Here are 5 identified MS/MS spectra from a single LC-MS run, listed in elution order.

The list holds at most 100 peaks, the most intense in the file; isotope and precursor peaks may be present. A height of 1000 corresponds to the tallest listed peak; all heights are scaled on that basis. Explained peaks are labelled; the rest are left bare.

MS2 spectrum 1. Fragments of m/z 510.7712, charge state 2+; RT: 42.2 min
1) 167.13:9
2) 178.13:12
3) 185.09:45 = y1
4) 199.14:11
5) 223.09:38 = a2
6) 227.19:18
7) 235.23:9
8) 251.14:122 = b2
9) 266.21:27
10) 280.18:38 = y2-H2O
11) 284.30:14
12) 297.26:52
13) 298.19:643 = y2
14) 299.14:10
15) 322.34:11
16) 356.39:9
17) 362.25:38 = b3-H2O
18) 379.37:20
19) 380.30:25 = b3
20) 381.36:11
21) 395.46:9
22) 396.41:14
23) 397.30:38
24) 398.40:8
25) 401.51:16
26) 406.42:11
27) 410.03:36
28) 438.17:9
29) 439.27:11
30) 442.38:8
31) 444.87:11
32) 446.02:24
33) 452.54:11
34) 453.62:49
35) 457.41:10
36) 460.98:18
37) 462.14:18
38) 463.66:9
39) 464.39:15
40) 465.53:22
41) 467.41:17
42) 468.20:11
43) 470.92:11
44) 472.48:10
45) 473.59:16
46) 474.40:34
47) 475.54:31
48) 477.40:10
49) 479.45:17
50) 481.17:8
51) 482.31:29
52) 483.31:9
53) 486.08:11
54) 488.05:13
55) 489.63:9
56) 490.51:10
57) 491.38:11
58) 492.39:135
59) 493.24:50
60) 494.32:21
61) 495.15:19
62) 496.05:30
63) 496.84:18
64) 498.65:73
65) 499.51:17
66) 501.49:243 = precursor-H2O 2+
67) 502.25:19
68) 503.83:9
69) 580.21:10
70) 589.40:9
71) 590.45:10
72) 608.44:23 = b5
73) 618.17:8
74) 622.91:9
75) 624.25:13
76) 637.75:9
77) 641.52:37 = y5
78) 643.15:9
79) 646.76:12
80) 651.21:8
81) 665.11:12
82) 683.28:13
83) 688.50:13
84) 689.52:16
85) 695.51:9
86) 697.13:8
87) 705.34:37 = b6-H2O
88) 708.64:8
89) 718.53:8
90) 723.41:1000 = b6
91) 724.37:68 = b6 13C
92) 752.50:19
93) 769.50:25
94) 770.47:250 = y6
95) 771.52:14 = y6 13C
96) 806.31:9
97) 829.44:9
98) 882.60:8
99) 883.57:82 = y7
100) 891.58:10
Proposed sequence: HLEEVDIR(+10)
Match probability: 99%
Competing matches: none
Modified residues: a heavy SILAC label on R8; Elemental formula: C37[13C]6H71N9[15N]4O15; Precursor mass error: +0.3 ppm; Species: Staphylococcus aureus

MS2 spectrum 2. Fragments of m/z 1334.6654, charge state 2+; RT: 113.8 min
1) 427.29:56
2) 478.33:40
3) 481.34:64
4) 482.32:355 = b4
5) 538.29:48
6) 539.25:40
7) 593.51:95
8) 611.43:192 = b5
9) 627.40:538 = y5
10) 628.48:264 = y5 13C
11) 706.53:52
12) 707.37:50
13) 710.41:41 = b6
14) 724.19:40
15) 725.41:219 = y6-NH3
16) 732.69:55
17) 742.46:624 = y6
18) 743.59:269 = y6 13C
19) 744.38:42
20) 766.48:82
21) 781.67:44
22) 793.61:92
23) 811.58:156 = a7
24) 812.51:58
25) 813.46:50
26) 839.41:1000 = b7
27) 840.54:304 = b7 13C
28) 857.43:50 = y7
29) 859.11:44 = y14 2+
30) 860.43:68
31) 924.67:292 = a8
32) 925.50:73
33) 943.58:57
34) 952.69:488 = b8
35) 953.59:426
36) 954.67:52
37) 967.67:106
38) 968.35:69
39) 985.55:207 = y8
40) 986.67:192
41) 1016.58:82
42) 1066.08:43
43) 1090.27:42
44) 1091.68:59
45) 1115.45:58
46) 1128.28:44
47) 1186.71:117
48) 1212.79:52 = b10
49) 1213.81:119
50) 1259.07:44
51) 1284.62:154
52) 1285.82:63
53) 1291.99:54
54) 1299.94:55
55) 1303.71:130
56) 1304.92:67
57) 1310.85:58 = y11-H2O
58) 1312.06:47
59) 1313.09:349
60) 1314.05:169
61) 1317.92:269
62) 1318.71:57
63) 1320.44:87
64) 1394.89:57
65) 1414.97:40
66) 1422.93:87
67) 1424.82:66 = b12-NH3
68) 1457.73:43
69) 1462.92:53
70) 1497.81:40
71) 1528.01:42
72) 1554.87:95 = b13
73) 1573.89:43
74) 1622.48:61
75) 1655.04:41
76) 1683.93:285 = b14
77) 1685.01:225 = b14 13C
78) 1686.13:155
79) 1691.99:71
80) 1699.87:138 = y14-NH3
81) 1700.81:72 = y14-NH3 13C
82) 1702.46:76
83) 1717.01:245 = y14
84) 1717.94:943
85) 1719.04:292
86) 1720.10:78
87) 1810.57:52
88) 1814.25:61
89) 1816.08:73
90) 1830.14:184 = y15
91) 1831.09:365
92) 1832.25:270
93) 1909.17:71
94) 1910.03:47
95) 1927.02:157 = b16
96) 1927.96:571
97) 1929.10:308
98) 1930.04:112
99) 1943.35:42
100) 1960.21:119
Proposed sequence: SR(+10)LDEVEIPYQTLEQDDIESIR(+10)
Match probability: 99%
Competing matches: none
Modified residues: a heavy SILAC label on R2 and a heavy SILAC label on R22; Elemental formula: C101[13C]12H182N22[15N]8O43; Precursor mass error: +0.8 ppm; Species: Staphylococcus aureus

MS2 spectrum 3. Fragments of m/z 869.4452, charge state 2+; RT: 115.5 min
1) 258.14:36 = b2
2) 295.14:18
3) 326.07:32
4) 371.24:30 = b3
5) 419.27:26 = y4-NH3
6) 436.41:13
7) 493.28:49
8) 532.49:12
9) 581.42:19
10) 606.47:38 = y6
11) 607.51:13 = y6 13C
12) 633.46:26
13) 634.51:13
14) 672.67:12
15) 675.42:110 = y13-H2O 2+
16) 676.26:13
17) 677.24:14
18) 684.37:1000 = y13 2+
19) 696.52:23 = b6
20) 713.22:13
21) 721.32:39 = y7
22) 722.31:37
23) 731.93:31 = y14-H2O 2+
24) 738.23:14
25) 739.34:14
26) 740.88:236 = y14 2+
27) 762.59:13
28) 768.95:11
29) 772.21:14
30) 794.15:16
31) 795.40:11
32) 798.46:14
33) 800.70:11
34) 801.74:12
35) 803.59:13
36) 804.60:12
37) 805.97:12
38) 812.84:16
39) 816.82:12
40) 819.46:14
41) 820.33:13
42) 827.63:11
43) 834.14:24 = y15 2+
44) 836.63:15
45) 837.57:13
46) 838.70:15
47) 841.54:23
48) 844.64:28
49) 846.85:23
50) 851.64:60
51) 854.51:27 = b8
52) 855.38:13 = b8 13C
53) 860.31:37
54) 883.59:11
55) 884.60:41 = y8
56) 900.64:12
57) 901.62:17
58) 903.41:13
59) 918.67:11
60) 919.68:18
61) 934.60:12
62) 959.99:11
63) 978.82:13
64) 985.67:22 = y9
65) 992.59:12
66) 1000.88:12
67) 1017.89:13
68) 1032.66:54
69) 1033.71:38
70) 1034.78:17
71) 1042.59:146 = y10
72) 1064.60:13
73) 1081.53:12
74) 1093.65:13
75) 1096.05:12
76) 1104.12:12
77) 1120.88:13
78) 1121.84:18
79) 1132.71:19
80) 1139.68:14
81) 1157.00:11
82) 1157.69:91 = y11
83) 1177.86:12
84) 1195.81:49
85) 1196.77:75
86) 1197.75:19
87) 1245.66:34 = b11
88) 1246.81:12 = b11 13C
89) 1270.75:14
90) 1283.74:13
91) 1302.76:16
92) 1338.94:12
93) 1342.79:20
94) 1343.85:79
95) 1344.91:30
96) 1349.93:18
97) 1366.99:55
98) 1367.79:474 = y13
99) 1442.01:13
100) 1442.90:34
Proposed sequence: AWIPIDGTYDLGPGPR(+10)
Match probability: 99%
Competing matches: none
Modified residues: a heavy SILAC label on R16; Elemental formula: C74[13C]6H118N16[15N]4O23; Precursor mass error: -0.2 ppm; Species: Staphylococcus aureus

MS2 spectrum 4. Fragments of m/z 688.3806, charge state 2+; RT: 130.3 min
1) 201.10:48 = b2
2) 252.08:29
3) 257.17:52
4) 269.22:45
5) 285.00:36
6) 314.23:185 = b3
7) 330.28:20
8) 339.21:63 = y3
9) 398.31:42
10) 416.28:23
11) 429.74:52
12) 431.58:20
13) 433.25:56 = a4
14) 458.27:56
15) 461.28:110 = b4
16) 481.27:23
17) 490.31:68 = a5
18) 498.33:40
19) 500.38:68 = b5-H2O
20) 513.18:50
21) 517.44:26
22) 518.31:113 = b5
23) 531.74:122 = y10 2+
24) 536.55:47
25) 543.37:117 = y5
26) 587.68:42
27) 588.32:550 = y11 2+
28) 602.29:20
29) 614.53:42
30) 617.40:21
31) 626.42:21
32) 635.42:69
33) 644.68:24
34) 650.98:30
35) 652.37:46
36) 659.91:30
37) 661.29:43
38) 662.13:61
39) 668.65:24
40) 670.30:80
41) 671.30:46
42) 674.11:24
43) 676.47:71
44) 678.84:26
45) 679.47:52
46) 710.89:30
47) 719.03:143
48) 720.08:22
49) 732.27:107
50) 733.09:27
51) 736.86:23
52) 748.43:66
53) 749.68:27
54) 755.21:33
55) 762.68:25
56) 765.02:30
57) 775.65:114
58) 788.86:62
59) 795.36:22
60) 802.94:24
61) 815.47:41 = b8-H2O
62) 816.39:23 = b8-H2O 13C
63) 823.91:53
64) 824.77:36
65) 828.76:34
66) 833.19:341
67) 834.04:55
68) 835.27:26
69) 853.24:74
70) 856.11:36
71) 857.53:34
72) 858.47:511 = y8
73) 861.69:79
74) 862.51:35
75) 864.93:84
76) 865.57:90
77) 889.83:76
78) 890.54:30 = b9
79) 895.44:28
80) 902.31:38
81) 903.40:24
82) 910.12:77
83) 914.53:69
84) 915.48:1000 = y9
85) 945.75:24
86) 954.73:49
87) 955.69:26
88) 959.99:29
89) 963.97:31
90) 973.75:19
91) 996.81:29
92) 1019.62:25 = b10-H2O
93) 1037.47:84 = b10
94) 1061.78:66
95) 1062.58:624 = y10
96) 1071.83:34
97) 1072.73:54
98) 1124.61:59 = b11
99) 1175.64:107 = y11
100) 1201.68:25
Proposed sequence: SLLFGPFAGFSPK(+8)
Match probability: 99%
Competing matches: none
Modified residues: a heavy SILAC label on K13; Elemental formula: C62[13C]6H98N12[15N]2O16; Precursor mass error: +2.9 ppm; Species: Staphylococcus aureus

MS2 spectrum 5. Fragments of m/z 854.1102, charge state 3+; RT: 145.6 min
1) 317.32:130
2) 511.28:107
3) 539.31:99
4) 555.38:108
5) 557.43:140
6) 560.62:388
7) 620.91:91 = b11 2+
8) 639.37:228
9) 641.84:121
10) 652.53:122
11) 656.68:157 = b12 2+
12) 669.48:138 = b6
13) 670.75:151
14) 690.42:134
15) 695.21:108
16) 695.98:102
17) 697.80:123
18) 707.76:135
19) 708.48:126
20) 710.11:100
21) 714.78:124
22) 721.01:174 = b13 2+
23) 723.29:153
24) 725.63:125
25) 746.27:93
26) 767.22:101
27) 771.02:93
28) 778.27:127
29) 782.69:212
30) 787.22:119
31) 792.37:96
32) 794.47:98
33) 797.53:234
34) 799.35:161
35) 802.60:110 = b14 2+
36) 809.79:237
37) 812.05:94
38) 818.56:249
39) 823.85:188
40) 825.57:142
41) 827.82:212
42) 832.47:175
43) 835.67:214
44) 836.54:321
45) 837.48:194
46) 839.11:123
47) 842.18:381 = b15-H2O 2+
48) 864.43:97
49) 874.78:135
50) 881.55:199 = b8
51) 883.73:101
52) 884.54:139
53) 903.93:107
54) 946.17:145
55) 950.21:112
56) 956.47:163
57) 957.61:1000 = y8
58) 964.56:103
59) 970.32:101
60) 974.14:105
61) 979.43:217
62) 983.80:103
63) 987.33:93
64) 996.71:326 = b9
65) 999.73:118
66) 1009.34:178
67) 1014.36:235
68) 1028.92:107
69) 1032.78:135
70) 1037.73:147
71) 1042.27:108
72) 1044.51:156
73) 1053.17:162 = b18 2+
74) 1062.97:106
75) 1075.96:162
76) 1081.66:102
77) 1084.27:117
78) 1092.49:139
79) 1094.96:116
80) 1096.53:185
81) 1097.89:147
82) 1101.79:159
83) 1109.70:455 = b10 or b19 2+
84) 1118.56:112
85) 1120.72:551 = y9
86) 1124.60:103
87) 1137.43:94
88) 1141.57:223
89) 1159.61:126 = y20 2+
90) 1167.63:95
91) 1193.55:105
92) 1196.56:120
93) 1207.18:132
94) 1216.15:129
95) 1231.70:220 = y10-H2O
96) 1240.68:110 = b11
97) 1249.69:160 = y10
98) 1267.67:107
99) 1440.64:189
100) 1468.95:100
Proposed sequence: IEIQNALVDLMAEYPFQEISTK(+8)
Match probability: 90%
Competing matches: none
Modified residues: a heavy SILAC label on K22; Elemental formula: C109[13C]6H182N24[15N]2O37S; Precursor mass error: +2.6 ppm; Species: Staphylococcus aureus

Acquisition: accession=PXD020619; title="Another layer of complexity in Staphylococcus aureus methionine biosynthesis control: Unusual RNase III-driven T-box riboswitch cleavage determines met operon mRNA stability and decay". The biological source of the sample is Staphylococcus aureus subsp. aureus str. Newman. The digesting enzyme was trypsin. Acquired with CID fragmentation. Fragment masses are of low resolution, good to about 0.5 m/z.